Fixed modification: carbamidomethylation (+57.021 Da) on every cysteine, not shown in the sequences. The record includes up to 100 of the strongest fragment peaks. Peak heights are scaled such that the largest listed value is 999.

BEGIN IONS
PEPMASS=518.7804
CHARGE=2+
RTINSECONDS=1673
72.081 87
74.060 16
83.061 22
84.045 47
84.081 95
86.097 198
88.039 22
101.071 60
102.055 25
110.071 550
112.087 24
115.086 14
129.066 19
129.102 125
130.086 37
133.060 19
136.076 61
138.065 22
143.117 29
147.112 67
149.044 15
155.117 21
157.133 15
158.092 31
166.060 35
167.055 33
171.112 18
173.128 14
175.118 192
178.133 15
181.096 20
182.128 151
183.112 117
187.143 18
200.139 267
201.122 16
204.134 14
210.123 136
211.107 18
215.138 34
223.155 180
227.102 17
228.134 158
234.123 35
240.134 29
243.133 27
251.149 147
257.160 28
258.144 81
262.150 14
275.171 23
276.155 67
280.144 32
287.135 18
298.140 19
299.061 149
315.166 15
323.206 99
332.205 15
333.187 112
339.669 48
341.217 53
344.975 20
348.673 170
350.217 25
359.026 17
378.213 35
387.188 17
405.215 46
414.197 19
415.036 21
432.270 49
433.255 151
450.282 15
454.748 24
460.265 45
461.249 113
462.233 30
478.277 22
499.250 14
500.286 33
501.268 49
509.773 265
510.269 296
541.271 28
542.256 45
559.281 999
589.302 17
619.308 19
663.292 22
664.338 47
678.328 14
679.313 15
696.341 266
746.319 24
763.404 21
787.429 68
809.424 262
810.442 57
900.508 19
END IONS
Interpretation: QVLHPEASR
Probability correct: 0.99
Modifications: none; Calculated monoisotopic mass: 1035.5461 Da; Share of listed intensity explained: 69%; Bonds covered: 8 of 8; Source protein: Epithelial splicing regulatory protein 2 (Esrp2, Q8K0G8); Position in protein: 138-146; Species: Mus musculus; Precursor neutral mass: 1035.546 Da
What each peak is: 175.12 (y1); 262.15 (y2); 333.19 (y3); 462.23 (y4); 559.28 (y5); 280.14 (y5++); 696.34 (y6); 348.67 (y6++); 809.42 (y7); 405.22 (y7++); 454.75 (y8++); 228.13 (b2); 341.22 (b3); 478.28 (b4); 158.09 (y1-NH3); 541.27 (y5-H2O); 542.26 (y5-NH3); 678.33 (y6-H2O); 679.31 (y6-NH3); 339.67 (y6-H2O++); 210.12 (b2-H2O); 211.11 (b2-NH3); 323.21 (b3-H2O); 460.27 (b4-H2O); 461.25 (b4-NH3); 101.07 (a1); 200.14 (a2); 450.28 (a4); 509.77 (precursor-H2O++); 510.27 (precursor-NH3++); 223.16 (int LH-CO); 227.10 (int PE); 251.15 (int LH); 298.14 (int PEA); 350.22 (int VLH); 72.08 (imm. V); 84.05 (imm. E-H2O); 86.10 (imm. L/I); 102.06 (imm. E); 110.07 (imm. H); 112.09 (imm. R-NH3)

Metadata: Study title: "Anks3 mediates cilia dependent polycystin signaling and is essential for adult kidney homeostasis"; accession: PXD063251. This one is from Mus musculus. Sample conditions: strain: Pkd1 flox/flox; Pax8rtTA; TetOCre; material: primary kidney cell culture; extract: anti-Anks3 immunoprecipitate, 75 kDa gel band. The sample was digested using trypsin. MS/MS acquired on Q Exactive Plus.